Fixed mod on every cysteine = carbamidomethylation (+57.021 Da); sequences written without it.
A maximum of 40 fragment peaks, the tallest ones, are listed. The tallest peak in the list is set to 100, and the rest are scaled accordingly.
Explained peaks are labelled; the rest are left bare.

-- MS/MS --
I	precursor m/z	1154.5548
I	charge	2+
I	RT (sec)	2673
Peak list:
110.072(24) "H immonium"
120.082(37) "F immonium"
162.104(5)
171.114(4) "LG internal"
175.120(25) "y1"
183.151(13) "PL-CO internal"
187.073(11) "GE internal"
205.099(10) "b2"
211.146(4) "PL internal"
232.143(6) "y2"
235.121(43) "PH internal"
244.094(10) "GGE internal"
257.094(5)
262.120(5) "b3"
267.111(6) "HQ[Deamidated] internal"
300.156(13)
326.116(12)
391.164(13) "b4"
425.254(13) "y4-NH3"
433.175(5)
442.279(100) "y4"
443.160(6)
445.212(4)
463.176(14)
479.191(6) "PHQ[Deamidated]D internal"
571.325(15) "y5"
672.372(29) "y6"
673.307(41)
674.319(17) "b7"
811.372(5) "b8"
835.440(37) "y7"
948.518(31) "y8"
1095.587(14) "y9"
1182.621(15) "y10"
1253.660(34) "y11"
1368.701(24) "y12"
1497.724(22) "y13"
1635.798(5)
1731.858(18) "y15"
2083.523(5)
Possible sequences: {"FGGEVSPHQ[Deamidated]DASFLYTEPLGR": 0.99}
Calculated mass: 2307.0808 Da; Error: +6.2 ppm; Intensity explained: 84%; Bond coverage: 17 of 20; Neutral mass: 2307.095 Da

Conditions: Biological source: Homo sapiens. The peptide ions were fragmented by HCD.